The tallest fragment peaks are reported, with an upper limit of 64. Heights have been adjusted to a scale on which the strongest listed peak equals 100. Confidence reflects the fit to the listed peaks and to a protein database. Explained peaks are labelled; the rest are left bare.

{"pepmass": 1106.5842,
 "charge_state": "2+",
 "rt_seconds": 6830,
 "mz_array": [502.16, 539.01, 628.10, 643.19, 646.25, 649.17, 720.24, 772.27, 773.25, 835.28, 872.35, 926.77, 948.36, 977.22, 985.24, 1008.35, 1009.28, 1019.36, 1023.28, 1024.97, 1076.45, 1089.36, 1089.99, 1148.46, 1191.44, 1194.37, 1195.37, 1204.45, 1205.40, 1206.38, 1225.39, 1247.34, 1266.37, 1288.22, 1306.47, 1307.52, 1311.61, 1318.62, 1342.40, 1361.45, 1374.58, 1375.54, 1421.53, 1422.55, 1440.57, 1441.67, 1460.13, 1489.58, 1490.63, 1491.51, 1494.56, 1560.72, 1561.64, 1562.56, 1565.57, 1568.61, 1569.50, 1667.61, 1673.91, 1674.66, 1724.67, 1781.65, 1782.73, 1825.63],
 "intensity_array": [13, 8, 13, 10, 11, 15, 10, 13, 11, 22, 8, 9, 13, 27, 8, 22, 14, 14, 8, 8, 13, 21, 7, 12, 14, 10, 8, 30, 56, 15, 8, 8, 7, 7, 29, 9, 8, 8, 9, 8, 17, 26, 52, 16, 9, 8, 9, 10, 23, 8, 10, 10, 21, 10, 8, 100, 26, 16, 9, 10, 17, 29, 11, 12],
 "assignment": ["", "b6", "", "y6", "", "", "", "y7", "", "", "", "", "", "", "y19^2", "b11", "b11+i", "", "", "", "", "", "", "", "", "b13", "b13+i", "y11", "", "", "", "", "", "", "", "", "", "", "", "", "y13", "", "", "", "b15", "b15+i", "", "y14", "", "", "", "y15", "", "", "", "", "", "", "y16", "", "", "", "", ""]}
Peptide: AGDPVVLADGIGEFVEANIVAR 0.90
Formula: C98H158N26O32 | Theoretical neutral mass: 2211.1535 Da | Precursor error: +0.1 ppm | Explained intensity: 18% | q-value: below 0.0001 | Residues the ladder does not order: A1-D3, P4-V6, G10-I11, G12-E13, F14-V15, A17-R22

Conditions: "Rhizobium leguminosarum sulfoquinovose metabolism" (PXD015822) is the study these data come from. The analysed material came from Rhizobium cf. leguminosarum. The sample: material: whole cell lysate; treatment: sulfoquinovose. The proteins were cleaved with trypsin. Data were collected with CID fragmentation on LTQ Orbitrap Elite. Expect fragment mass errors of up to 0.5 m/z.